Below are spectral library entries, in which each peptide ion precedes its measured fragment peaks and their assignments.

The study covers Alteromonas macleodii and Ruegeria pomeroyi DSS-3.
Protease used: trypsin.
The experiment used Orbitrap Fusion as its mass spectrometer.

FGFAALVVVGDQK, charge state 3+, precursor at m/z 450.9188
> productMz 156.076; height 22
> productMz 159.091; height 9
> productMz 171.150; height 35; id int. VV-CO
> productMz 175.118; height 62
> productMz 199.144; height 19; id int. VV
> productMz 219.112; height 12; id int. FA
> productMz 239.150; height 11
> productMz 240.134; height 11
> productMz 257.161; height 28; id y2-H2O
> productMz 258.143; height 77; id y2-NH3
> productMz 259.150; height 12
> productMz 275.171; height 50; id y2
> productMz 276.134; height 13; id int. GFA
> productMz 347.173; height 19; id int. GFAA
> productMz 356.829; height 12
> productMz 358.211; height 12
> productMz 388.229; height 24
> productMz 412.703; height 15
> productMz 431.089; height 15
> productMz 447.221; height 91; id y4
> productMz 449.223; height 15
> productMz 460.256; height 23
> productMz 466.247; height 14; id a5
> productMz 494.237; height 22; id b5
> productMz 546.288; height 100; id y5
> productMz 548.283; height 16
> productMz 562.300; height 16
> productMz 607.315; height 18; id b6
> productMz 645.354; height 20; id y6
Est. probability: 99%